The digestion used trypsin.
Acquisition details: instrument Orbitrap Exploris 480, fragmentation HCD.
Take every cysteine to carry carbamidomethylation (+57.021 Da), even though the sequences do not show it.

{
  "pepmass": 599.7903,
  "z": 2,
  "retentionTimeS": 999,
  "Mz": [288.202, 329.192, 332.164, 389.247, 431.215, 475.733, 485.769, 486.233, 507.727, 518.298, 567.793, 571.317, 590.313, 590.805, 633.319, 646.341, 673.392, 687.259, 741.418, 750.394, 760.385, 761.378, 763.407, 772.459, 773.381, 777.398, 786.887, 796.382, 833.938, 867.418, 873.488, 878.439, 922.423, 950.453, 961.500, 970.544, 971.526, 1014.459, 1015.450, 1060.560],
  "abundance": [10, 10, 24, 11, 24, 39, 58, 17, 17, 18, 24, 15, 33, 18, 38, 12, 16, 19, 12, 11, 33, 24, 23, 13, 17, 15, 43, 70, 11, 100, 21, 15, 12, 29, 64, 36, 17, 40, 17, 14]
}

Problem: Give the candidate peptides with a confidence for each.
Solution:
  ALM[+15.9949]AYDETLR (prob. 99%)

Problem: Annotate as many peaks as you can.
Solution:
ion	m/z
y7	867.418
y6	796.382
y8	1014.459
y8-64^2	475.733
y5	633.319
y8-64	950.453
p-64^2	567.793
b3	332.164
y4	518.298
y8^2	507.727
y3	389.247
y2	288.202

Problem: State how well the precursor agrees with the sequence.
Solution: That is an error of -3.3 ppm, since the calculated m/z is 599.7923.

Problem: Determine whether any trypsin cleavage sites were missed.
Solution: Zero missed sites.

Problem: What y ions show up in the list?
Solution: y2, y3, y4, y5, y6, y7 and y8.

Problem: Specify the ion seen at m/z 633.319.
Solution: m/z 633.319 is identified as y5, representing the last 5 residues (DETLR), charge 1+.